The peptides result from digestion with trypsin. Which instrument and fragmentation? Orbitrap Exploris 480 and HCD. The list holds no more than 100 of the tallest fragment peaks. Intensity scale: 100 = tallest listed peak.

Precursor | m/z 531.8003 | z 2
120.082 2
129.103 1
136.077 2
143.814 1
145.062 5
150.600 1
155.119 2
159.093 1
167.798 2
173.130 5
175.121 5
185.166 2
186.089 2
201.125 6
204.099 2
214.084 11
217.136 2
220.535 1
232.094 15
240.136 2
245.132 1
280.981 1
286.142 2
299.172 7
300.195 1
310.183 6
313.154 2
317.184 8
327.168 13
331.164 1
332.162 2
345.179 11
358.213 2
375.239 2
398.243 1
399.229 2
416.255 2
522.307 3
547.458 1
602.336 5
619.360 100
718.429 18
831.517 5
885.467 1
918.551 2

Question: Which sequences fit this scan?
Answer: SGSLVPFSLR
Assignment confidence: 99%

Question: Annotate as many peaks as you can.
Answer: imm. F at 120.082, b2 at 145.062, SL-CO internal at 173.130, y1 at 175.121, SL internal at 201.125, a3 at 204.099, b3-H2O at 214.084, PF-CO internal at 217.136, b3 at 232.094, PF internal at 245.132, SLV internal at 300.195, y5++ at 310.183, a4 at 317.184, b4-H2O at 327.168, PFS internal at 332.162, b4 at 345.179, y3-NH3 at 358.213, y3 at 375.239, y7++ at 416.255, y4 at 522.307, y5-NH3 at 602.336, y5 at 619.360, y6 at 718.429, y7 at 831.517, y8 at 918.551

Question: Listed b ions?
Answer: b2, b3 and b4.

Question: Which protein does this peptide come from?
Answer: Trafficking protein particle complex subunit 12 (LOC113494391, A0A7E5VJN8), residues 306 to 315.